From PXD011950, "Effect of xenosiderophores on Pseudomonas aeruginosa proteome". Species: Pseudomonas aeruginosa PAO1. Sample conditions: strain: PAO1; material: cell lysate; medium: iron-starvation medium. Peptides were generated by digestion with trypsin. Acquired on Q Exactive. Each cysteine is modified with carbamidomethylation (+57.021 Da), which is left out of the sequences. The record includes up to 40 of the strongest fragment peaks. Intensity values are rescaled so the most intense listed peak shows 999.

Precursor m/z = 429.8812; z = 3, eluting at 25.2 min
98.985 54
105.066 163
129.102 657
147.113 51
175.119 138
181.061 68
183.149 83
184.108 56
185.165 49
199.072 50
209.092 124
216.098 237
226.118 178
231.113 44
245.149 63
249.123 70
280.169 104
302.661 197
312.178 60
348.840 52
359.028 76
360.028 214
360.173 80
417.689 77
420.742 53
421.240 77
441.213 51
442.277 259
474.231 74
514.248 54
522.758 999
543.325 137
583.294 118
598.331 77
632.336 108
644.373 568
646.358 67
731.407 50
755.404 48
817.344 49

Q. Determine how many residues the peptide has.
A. 11 residues.

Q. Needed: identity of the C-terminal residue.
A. Arginine, R.

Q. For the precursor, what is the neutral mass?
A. M = (m/z − 1.00728) × 3 = 1286.622 Da.

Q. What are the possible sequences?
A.
1. DKPIDDDRGTR [0.99]

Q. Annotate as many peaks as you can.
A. 175.12: y1, 226.12: b2-H2O, 245.15: y4 2+, 302.66: y5 2+, 348.84: y9 3+, 360.17: y6 2+, 417.69: y7 2+, 474.23: y8 2+, 514.25: y9-NH3 2+, 522.76: y9 2+, 817.34: y7-NH3